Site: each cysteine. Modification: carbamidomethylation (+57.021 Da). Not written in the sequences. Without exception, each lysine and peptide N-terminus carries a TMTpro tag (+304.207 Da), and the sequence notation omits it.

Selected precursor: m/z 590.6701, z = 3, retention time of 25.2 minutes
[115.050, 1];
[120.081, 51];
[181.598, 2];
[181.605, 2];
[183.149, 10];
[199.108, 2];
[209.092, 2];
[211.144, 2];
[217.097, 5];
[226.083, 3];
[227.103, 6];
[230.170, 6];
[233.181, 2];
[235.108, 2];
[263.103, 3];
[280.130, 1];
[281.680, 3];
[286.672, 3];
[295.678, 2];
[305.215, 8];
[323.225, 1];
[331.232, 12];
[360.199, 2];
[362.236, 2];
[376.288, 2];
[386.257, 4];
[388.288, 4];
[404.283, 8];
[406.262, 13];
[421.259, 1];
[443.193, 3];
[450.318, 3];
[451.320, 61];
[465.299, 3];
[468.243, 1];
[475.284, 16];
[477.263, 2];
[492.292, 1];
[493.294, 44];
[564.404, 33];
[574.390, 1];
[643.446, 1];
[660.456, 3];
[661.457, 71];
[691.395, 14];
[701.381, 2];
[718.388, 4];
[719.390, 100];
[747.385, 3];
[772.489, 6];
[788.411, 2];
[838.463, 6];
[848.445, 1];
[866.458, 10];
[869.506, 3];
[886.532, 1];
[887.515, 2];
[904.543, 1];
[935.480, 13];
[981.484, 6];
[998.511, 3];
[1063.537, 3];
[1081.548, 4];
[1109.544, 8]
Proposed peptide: TSPEFS[Formyl]QPLK
Estimated probability: 90%
Also possible: n/a
Precursor error: +1.6 ppm
Backbone bonds with an ion: 8 of 9
From protein: Thioredoxin-related transmembrane protein 1 (Tmx1, Q8VBT0)
Species: Mus musculus
Neutral mass: 1768.988 Da
Order not fixed by the main ion series: P3-E4
Ion assignments:
| m/z | ion |
|---|---|
| 120.08 | imm. F |
| 183.15 | int(PL-CO) |
| 199.11 | int(PE-CO) |
| 209.09 | int(PE-H2O) |
| 211.14 | int(PL) |
| 227.10 | int(PE) |
| 235.11 | int(FS[Formyl]-CO) |
| 263.10 | int(FS[Formyl]) |
| 305.22 | whole tag |
| 331.23 | y3++ |
| 406.26 | b1 |
| 451.32 | y1 |
| 465.30 | a2 |
| 475.28 | b2-H2O |
| 493.29 | b2 |
| 564.40 | y2 |
| 643.45 | y3-H2O |
| 661.46 | y3 |
| 691.40 | a4 |
| 701.38 | b4-H2O |
| 719.39 | b4 |
| 772.49 | y4-NH3 |
| 838.46 | a5 |
| 848.45 | b5-H2O |
| 866.46 | b5 |
| 886.53 | y5-H2O |
| 887.52 | y5-NH3 |
| 904.54 | y5 |
| 981.48 | b6 |
| 1081.55 | a7 |
| 1109.54 | b7 |

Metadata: Sample species: Mus musculus. Sample conditions: multiplex: pooled TMTpro-16plex channels of mixed experimental conditions. Proteins were digested with trypsin. Measured on Orbitrap Eclipse (HCD).